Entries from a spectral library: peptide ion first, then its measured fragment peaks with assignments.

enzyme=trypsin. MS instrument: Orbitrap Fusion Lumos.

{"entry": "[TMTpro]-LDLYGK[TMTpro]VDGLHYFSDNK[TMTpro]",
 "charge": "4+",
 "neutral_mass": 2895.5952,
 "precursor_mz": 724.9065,
 "mz": [110.07,226.82,226.83,230.17,305.21,323.23,369.26,388.29,451.32,522.35,533.33,559.38,565.36,593.39,598.03,598.35,606.32,607.36,615.92,646.41,649.90,665.46,665.96,756.95,767.42,785.46,809.47,828.00,842.00,859.52,860.02,908.54,910.52,913.16,913.83,914.49,1006.54,1008.54,1077.55,1294.73],
 "y": [49,100,25,17,13,10,16,17,54,24,14,34,19,22,15,11,12,26,33,16,26,11,19,29,39,57,16,35,96,22,74,9,10,10,11,64,13,15,16,13],
 "label": ["imm H","","","","whole tag","","","","y1","","b2","","y2","","","","","b11+++","","b3","b6++","","","b8++","y4","b9++","b4","","b10++","","","","b11++","","","y5","","","y6",""]}
Assignment confidence: 99%

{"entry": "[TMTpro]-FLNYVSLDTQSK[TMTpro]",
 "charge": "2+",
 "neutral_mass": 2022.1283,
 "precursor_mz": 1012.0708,
 "mz": [226.83,230.17,305.21,388.29,424.29,451.32,452.28,538.35,565.37,666.41,679.41,767.46,814.48,842.47,882.48,913.54,941.54,995.56,1003.57,1004.06,1028.57,1082.60,1124.64,1181.67,1182.67,1256.68,1257.69,1344.74,1345.75,1458.77,1459.77,1486.79,1572.86,1794.96,1851.00,1862.00,1863.00,1865.00,1867.01,1869.02],
 "y": [32,34,29,10,35,42,100,58,47,20,65,57,24,64,32,9,55,17,21,33,19,51,10,23,23,30,36,11,13,12,19,14,20,13,9,9,32,29,38,83],
 "label": ["","","whole tag","","a1","y1","b1","y2","b2","y3","b3","y4","a4","b4","y5","a5","b5","y6","","","b6","y7","","y8","y8 isotope","b8","b8 isotope","y9","y9 isotope","y10","y10 isotope","","","","","","","","",""]}
Assignment confidence: 99%